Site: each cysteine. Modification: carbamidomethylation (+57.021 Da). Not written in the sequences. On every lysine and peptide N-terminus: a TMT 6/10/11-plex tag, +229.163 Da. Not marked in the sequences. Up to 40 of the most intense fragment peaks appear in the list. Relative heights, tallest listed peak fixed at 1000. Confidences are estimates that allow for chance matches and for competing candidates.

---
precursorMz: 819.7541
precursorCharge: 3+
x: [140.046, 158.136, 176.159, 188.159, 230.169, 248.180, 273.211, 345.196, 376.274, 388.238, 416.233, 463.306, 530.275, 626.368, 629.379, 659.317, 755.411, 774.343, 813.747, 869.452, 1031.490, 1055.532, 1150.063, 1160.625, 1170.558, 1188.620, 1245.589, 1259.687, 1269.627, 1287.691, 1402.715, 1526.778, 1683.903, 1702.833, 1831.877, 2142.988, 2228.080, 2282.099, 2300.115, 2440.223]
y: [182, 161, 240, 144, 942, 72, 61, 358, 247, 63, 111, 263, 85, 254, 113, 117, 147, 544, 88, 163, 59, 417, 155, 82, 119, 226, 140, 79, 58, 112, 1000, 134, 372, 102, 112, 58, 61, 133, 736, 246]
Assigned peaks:
* 376.274 = y1
* 463.306 = y2
* 626.368 = y3
* 755.411 = y4
* 869.452 = y5
* 1055.532 = y6
* 1170.558 = y7
* 1269.627 = y8
* 1683.903 = y10
* 345.196 = b1
* 416.233 = b2
* 530.275 = b3
* 659.317 = b4
* 774.343 = b5
* 1188.620 = b7
* 1287.691 = b8
* 1402.715 = b9
* 1702.833 = b11
* 1831.877 = b12
* 388.238 = a2
* 1160.625 = a7
* 1259.687 = a8
* 813.747 = p-H2O^3
* 629.379 = internal DGKV
* 230.169 = intact tag
First choice: DANEDGKVDWNEYSK
Estimated confidence: 99%
PTMs: only the fixed ones | Elemental formula: C99[13C]12H168N23[15N]3O36 | Calculated mass: 2456.2428 Da | Mass error: -1.0 ppm | Share of listed intensity explained: 70% | Bonds covered: 13 of 14 | Measured neutral mass: 2456.240 Da

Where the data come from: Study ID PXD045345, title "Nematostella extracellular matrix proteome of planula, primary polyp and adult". The sample analysed here came from Nematostella vectensis. Conditions of this sample: material: decellularized mesoglea (extracellular matrix). Digestion protease: trypsin. For these measurements the instrument was Q Exactive.